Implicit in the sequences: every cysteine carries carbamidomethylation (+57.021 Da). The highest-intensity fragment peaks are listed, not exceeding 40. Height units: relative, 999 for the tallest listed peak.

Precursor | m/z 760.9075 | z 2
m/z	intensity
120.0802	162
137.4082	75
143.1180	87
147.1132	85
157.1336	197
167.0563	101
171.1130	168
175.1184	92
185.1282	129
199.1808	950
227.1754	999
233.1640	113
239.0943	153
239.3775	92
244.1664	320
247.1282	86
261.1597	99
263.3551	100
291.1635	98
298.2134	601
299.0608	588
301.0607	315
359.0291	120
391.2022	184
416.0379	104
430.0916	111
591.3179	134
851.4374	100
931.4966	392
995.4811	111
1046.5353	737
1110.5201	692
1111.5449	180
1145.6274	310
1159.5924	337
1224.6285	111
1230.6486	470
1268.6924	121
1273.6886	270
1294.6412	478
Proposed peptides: {"IIAIDGSM(ox)ITVM(ox)PK": 0.99}
Modifications: oxidation on M8 and oxidation on M12 | Precursor error: +1.0 ppm | Matched intensity: 54% | Cleavages seen: 8 of 13 | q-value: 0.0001 | Measured neutral mass: 1519.800 Da | Residues the ladder does not order: D5-S7, M8-I9, T10-V11
Peak identities:
147.11	y1
244.17	y2
391.20	y3
591.32	y5
851.44	y7
1110.52	y10
1294.64	y12
227.18	b2
298.21	b3
931.50	y9-CH4SO
1230.65	y12-CH4SO
199.18	a2
157.13	int. IA-CO
185.13	int. IA

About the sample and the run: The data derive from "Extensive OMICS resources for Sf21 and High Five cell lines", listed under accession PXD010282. Species in the dataset: Spodoptera frugiperda and Trichoplusia ni. Experimental condition: strain: High Five; material: cells; extract: tryptic peptides, high pH reversed-phase prefractionated; method: MaxQuant Andromeda peak list, HCD FTMS. Proteins were cut into peptides with trypsin. Fragment m/z values are singly charged equivalents where a charge could be assigned, and as recorded otherwise.